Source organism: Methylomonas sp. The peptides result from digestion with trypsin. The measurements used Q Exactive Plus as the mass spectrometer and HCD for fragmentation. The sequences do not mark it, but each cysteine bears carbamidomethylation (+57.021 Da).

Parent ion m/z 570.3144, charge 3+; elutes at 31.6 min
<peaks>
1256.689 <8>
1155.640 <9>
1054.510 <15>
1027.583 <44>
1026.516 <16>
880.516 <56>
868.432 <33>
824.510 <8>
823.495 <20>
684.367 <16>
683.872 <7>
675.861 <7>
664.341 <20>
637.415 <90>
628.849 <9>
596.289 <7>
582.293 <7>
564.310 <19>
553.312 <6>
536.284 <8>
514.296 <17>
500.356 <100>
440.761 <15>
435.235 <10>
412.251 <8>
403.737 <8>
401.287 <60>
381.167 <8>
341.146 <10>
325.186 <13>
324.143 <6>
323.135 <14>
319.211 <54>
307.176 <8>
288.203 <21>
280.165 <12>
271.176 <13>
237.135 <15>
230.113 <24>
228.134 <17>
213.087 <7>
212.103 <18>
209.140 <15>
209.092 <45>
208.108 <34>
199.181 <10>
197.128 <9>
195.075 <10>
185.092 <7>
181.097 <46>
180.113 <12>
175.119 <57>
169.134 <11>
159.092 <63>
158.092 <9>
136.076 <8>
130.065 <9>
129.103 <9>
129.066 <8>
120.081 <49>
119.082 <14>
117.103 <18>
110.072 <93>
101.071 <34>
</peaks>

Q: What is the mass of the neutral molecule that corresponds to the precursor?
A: The value is 1707.921 Da, the product of (m/z − 1.00728) and 3.

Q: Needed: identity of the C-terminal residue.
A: Arginine, written R.

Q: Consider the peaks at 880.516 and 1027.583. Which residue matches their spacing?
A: The residue matching the gap of 147.067 is phenylalanine (F), residue mass 147.068.

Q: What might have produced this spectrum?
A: QPVQTQFGWHVILR
Chance of being right: 99%

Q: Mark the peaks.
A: {"101.071": "a1", "110.072": "immonium H", "120.081": "immonium F", "158.092": "y1-NH3", "159.092": "immonium W", "169.134": "int. PV-CO", "175.119": "y1", "197.128": "int. PV", "208.108": "b2-H2O", "209.092": "b2-NH3", "209.140": "int. HV-CO", "212.103": "int. QT-H2O", "228.134": "int. VQ", "230.113": "int. QT", "237.135": "int. HV", "271.176": "y2-NH3", "288.203": "y2", "307.176": "b3-H2O", "319.211": "y5²⁺", "325.186": "b3", "381.167": "int. GWH", "401.287": "y3", "403.737": "y6-NH3²⁺", "412.251": "y6²⁺", "435.235": "b4-H2O", "440.761": "y7²⁺", "500.356": "y4", "514.296": "y8²⁺", "536.284": "b5-H2O", "564.310": "parent-H2O³⁺", "596.289": "b10-H2O²⁺", "628.849": "y10²⁺", "637.415": "y5", "664.341": "b6-H2O", "683.872": "y11-H2O²⁺", "684.367": "y11-NH3²⁺", "823.495": "y6", "868.432": "b8-H2O", "880.516": "y7", "1027.583": "y8", "1054.510": "b9-H2O", "1155.640": "y9", "1256.689": "y10"}

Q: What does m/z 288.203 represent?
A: m/z 288.203 = y2; the last 2 residues (LR), charge 1+.

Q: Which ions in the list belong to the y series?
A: y1, y2, y3, y4, y5, y6, y7, y8, y9 and y10.

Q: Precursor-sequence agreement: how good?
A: The expected m/z is 570.3142, making the error +0.3 ppm.

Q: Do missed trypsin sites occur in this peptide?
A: No site was missed.